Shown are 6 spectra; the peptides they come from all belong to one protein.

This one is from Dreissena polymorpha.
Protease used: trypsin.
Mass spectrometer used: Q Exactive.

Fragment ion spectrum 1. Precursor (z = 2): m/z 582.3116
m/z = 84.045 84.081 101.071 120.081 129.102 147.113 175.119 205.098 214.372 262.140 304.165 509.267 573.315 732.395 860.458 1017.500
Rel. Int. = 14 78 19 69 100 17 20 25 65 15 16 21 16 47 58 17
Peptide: FGVQADRKDK (prob. 0.99)
Peak annotations:
- 84.045: imm Q-17
- 84.081: imm K-17
- 101.071: imm Q
- 120.081: imm F
- 129.102: y_1-18
- 147.113: y_1
- 205.098: b_2
- 262.140: y_2
- 304.165: b_3
- 509.267: b_9^2+
- 573.315: prec-18^2+
- 732.395: y_6
- 860.458: y_7
- 1017.500: b_9

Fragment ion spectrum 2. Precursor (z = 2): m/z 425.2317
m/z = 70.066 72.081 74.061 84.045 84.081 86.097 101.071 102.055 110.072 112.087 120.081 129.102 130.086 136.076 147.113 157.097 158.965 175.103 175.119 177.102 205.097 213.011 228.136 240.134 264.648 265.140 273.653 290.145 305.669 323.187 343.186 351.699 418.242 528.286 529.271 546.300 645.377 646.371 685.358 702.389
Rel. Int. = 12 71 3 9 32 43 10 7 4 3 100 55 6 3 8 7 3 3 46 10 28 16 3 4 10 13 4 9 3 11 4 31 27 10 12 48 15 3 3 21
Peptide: FGVQKDR (prob. 0.99)
Peak annotations:
- 72.081: imm V
- 84.045: imm Q-17
- 84.081: imm K-17
- 101.071: imm Q
- 112.087: imm R-17
- 120.081: imm F
- 129.102: GV-28 internal
- 157.097: GV internal
- 175.119: y_1
- 177.102: a_2
- 205.097: b_2
- 228.136: VQ internal
- 264.648: y_4-18^2+
- 265.140: y_4-17^2+
- 273.653: y_4^2+
- 290.145: y_2
- 323.187: y_5^2+
- 343.186: y_6-17^2+
- 351.699: y_6^2+
- 418.242: y_3
- 528.286: y_4-18
- 529.271: y_4-17
- 546.300: y_4
- 685.358: y_6-17
- 702.389: y_6

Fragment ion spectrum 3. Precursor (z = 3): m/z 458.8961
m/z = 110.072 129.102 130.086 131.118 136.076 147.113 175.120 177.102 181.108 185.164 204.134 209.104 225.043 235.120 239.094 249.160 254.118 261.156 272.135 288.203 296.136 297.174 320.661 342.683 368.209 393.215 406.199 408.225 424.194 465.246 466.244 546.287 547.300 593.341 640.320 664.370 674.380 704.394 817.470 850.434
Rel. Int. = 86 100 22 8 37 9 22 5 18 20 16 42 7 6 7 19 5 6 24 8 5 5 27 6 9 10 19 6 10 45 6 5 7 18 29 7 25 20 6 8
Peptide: HASQTDAAKGFGGK (prob. 0.99)
Peak annotations:
- 110.072: imm H
- 129.102: y_1-18
- 130.086: y_1-17
- 147.113: y_1
- 181.108: a_2
- 204.134: y_2
- 209.104: b_2
- 254.118: b_5-18^2+
- 261.156: y_3
- 296.136: b_3
- 297.174: y_6^2+
- 368.209: y_8^2+
- 408.225: y_4
- 424.194: b_4
- 465.246: y_5
- 593.341: y_6
- 664.370: y_7
- 850.434: y_9

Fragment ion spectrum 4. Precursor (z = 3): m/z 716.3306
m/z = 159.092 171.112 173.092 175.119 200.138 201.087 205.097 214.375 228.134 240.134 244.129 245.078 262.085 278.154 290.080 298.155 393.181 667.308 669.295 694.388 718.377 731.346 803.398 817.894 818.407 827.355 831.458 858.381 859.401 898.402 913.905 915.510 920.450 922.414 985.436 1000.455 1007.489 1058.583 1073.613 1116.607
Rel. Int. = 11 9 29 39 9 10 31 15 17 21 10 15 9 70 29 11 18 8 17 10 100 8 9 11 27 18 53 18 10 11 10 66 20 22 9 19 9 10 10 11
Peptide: FGVQTDRKDDSAGTFEDMK (prob. 0.99)
Peak annotations:
- 205.097: b_2
- 278.154: y_2
- 393.181: y_3
- 667.308: y_18^3+
- 669.295: y_5
- 731.346: b_14-17^2+
- 827.355: y_7
- 858.381: y_15^2+
- 898.402: y_8
- 913.905: y_16-17^2+
- 922.414: y_16^2+
- 985.436: y_9
- 1000.455: y_18^2+

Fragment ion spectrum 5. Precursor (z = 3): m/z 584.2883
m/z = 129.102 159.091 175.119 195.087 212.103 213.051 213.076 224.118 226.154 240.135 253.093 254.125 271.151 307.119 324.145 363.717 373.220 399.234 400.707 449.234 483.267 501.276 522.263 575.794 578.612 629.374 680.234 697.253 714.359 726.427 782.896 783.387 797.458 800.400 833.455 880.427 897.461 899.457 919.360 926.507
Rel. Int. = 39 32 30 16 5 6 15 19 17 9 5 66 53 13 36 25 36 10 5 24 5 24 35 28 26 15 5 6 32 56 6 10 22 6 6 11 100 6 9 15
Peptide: WHDEEKEAPKQPTR (prob. 0.99)
Peak annotations:
- 159.091: imm W
- 175.119: y_1
- 226.154: PK internal
- 253.093: HD internal
- 324.145: b_2
- 363.717: y_6^2+
- 373.220: y_3
- 399.234: y_7^2+
- 483.267: y_4-18
- 501.276: y_4
- 522.263: y_13^3+
- 578.612: prec-17^3+
- 629.374: y_5
- 697.253: b_5
- 714.359: y_12^2+
- 726.427: y_6
- 782.896: y_13^2+
- 797.458: y_7
- 926.507: y_8

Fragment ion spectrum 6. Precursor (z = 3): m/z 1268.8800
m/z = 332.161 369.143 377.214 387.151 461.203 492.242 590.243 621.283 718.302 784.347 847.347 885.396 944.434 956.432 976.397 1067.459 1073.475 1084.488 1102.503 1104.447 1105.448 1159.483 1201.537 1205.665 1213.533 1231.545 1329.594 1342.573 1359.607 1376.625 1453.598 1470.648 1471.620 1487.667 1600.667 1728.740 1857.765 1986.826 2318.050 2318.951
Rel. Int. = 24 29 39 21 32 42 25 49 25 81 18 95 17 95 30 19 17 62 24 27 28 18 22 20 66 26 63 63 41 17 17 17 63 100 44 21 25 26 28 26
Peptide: SAPKPAYEEEEQQPAYEEQEEEEQATYEDTTR (prob. 0.99)
Peak annotations:
- 332.161: PAY internal
- 369.143: EEQ-18 internal
- 377.214: y_3
- 387.151: EEQ internal
- 461.203: PAYE internal
- 492.242: y_4
- 590.243: PAYEE internal
- 621.283: y_5
- 718.302: PAYEEQ internal
- 784.347: y_6
- 885.396: y_7
- 956.432: y_8
- 1067.459: y_9-17
- 1084.488: y_9
- 1102.503: b_10
- 1159.483: y_19^2+
- 1213.533: y_10
- 1231.545: b_11
- 1342.573: y_11
- 1359.607: b_12
- 1453.598: y_12-18
- 1470.648: b_13-17
- 1471.620: y_12
- 1487.667: b_13
- 1600.667: y_13
- 1857.765: y_15

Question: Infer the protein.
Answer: SH3 domain-containing protein (DPMN_053026, A0A9D4CMY5).

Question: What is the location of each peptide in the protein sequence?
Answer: FGVQKDR (89-95), HASQTDAAKGFGGK (112-125), FGVQADRKDK (126-135), FGVQTDRKDDSAGTFEDMK (311-329), WHDEEKEAPKQPTR (400-413), SAPKPAYEEEEQQPAYEEQEEEEQATYEDTTR (422-453).

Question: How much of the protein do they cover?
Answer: Out of 563 residues, 96; that is 17%.